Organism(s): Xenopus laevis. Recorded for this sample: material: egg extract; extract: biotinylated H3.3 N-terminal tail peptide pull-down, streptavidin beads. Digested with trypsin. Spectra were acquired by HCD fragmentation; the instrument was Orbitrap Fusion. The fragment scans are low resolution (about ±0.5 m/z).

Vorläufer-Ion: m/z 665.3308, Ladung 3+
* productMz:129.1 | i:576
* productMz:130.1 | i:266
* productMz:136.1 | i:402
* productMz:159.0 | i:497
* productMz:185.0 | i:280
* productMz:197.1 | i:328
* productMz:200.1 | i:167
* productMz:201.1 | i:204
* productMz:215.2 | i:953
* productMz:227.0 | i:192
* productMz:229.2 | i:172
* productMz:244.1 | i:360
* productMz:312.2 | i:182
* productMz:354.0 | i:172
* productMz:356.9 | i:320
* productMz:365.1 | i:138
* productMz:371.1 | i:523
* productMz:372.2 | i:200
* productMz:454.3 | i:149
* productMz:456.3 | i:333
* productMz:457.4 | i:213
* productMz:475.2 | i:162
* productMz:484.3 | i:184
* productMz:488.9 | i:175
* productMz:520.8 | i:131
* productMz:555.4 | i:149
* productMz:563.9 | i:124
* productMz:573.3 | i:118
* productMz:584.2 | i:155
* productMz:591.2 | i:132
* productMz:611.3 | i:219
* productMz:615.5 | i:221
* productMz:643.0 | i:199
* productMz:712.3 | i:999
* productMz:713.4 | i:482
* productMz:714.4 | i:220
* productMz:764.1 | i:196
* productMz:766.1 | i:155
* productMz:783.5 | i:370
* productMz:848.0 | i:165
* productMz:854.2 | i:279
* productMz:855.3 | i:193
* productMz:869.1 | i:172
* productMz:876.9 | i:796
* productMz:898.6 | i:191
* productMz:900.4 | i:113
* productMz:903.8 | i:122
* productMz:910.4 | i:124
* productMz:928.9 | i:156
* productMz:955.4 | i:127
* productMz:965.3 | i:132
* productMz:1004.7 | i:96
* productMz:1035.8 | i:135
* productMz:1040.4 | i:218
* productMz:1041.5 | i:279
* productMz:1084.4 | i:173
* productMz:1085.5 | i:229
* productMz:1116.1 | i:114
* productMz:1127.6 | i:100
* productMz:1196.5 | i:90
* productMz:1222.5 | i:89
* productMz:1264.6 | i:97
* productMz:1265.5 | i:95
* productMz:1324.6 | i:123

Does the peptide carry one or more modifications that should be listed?
No.

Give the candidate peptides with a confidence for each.
EISVLQCHGEADPMIPVR, probability 0.99

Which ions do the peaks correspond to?
712.3 is y6; 215.2 is a2; 876.9 is y16++; 371.1 is y3; 713.4 is y6 13C; 783.5 is y14++; 356.9 is y6++; 615.5 is y5; 611.3 is y11++; 898.6 is y8; 484.3 is y4 or b9++; 1084.4 is y10; 475.2 is b9-H2O++; 584.2 is b11++; 910.4 is b8 or b17++; 1324.6 is y12